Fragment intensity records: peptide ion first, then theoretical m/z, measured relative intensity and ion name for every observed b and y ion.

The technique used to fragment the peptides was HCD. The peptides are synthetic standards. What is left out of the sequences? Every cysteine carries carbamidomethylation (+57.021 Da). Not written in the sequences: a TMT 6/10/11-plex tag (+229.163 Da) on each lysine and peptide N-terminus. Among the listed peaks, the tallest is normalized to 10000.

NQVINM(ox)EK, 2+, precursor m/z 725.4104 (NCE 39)
571.340|10000 b3
472.272|8901 b2
684.424|7100 b4
344.213|6201 b1
376.276|5698 y1
798.467|3701 b5
505.318|2600 y2
766.397|1500 y4
879.481|900 y5
978.549|600 y6
652.354|500 y3
1074.545|300 b7

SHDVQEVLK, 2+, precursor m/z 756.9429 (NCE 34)
569.288|10000 b3
376.276|5698 y1
944.598|5200 y6
489.360|4099 y2
925.458|3999 b6
845.529|3201 y5
588.428|3000 y3
1024.526|3000 b7
668.357|2800 b4
317.202|2700 b1
717.471|2500 y4
796.415|2200 b5
1059.625|2200 y7
454.261|2100 b2
1137.610|1801 b8
598.845|1300 y8++
1196.684|1100 y8
463.232|900 b6++
398.711|300 b5++
512.767|300 b7++

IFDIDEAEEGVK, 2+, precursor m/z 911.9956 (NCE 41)
605.350|10000 b3
376.276|6001 y1
343.254|5898 b1
532.366|3799 y3
833.461|3799 b5
490.323|2000 b2
962.503|1801 b6
661.408|1700 y4
475.344|1100 y2
718.434|1000 b4
861.488|1000 y6
790.451|900 y5
990.531|900 y7
1033.540|900 b7
1162.583|900 b8
1105.557|600 y8
1218.641|500 y9
1291.625|400 b9
1348.647|400 b10
1480.737|300 y11
1333.668|200 y10
1447.715|100 b11